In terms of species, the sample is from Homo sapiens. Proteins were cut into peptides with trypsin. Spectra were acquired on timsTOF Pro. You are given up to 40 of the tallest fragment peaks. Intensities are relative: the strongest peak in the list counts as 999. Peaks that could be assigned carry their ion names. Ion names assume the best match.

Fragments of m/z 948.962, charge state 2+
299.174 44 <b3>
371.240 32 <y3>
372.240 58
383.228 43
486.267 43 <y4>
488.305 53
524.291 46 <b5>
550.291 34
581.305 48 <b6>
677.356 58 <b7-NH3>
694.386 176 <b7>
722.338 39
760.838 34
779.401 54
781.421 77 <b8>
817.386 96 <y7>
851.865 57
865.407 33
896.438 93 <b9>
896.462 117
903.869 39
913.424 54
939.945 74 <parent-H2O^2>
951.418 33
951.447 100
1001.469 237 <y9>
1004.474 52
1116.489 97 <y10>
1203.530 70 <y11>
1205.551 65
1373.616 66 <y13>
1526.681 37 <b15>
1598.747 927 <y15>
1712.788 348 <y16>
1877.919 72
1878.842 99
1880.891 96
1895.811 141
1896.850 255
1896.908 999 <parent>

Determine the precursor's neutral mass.
1895.909 Da, the result of (m/z minus 1.00728) times 2.

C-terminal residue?
Residue: arginine (R).

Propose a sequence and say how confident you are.
AINPQGLSDPSPM(+15.99)SDPVR
Reliability: 0.99
Other contenders: none close

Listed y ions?
y3, y4, y7, y9, y10, y11, y13, y15 and y16.

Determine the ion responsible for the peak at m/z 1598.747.
Identity of m/z 1598.747: y15 - the last 15 residues (PQGLSDPSPMSDPVR), charge 1+.

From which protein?
Roundabout homolog 2 (ROBO2, Q9HCK4), residues 597 to 614.